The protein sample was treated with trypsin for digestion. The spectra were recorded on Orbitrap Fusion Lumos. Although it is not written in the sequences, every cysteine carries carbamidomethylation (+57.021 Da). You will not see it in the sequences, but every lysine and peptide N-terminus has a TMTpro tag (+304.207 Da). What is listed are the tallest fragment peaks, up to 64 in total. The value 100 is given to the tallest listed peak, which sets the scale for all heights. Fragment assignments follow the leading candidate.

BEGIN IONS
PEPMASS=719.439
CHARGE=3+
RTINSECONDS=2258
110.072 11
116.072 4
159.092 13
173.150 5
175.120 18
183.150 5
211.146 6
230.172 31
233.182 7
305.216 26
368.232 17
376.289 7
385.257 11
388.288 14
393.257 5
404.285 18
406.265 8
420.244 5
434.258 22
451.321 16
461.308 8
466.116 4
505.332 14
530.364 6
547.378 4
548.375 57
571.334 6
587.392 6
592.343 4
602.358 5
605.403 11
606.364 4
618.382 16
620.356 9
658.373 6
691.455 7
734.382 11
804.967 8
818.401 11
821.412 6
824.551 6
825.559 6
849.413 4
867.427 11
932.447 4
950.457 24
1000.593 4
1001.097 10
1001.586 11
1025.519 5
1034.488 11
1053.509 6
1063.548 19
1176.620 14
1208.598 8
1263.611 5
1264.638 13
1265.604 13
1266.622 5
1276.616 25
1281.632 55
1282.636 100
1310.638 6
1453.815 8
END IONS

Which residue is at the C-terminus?
K = lysine.

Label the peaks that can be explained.
imm W (159.092), whole tag (305.216), a1 (406.265), b1 (434.258), y1 (451.321), y2-H2O (530.364), y2 (548.375), a2 (592.343), b3 (734.382), b8^2 (804.967), b4 (821.412), b5-H2O (932.447), b5 (950.457), b6 (1063.548), b7 (1176.620)

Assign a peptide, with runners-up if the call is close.
EWNSELIKPK
Confidence: 99%

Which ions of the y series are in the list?
y1 and y2.

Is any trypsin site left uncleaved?
No, none.

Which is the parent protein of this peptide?
Actin-associated protein FAM107A (Fam107a, Q78TU8), residues 23 to 32.